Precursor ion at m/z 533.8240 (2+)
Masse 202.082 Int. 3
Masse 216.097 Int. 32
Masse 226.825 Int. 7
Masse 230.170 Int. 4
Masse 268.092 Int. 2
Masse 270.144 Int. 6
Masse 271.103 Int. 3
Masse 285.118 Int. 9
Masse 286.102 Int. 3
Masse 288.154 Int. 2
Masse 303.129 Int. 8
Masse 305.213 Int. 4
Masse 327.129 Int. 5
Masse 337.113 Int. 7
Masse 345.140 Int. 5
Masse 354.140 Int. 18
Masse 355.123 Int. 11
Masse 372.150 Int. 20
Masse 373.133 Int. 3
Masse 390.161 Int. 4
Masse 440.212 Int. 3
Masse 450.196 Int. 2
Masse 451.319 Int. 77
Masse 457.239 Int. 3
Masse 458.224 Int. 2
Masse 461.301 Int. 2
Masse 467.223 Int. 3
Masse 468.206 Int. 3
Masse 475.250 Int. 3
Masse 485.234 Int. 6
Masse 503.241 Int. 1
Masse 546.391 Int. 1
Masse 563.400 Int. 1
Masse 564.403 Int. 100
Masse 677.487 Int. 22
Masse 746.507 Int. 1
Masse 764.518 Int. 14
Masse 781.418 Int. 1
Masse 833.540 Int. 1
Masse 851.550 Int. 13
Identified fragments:
int. NS 202.082
b2 216.097
int. SSI-H2O 270.144
b3-H2O 285.118
b3-NH3 286.102
int. SSI 288.154
b3 303.129
cleaved tag 305.213
b4-H2O 372.150
b4-NH3 373.133
b4 390.161
y1 451.319
a5 475.250
b5-H2O 485.234
b5 503.241
y2-H2O 546.391
y2 564.403
y3 677.487
y4-H2O 746.507
y4 764.518
y5-H2O 833.540
y5 851.550
Peptide: TNSSIIK[+304.2071]
ID confidence: firm, 99%
Mods: a TMTpro tag on K7 | Molecular formula: C40[13C]7H84N10[15N]2O15 | Precursor mass error: -1.9 ppm | Share of listed intensity explained: 80% | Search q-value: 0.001 | Protein: Large ribosomal subunit protein uL2 (rplB, Q6MJ17)

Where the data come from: The peptides result from digestion with trypsin. Instrument = Orbitrap Fusion Lumos.